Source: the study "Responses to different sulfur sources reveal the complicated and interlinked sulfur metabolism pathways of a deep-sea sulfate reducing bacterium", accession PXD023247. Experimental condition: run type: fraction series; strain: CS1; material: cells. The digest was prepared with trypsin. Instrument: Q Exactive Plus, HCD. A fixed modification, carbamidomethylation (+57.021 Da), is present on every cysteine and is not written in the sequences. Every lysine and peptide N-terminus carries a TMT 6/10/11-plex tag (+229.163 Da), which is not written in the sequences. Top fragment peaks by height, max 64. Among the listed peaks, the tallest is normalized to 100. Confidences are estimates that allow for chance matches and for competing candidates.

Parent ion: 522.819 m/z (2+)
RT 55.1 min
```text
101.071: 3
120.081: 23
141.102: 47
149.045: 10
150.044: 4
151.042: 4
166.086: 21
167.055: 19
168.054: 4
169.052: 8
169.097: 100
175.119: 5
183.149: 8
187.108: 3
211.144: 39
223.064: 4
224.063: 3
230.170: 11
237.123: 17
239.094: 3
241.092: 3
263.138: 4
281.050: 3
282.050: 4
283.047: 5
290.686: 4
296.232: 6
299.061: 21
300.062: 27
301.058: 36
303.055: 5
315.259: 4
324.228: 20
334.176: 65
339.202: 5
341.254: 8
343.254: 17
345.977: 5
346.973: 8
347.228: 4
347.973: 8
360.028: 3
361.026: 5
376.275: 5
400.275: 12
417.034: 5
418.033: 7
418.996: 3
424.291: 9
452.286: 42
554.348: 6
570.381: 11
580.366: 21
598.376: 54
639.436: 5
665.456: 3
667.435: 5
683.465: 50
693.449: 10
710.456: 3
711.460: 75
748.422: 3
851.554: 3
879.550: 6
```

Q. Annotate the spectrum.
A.
166.086  y1
237.123  y2
334.176  y3
343.254  b1
400.275  b2
598.376  b4
711.460  b5
879.550  b7
580.366  b4-18
693.449  b5-18
315.259  a1
570.381  a4
683.465  a5
851.554  a7
120.081  imm. F
230.170  whole tag

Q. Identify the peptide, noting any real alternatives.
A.
- LGPTLPAF - near certain

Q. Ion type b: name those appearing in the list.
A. b1, b2, b4, b5 and b7.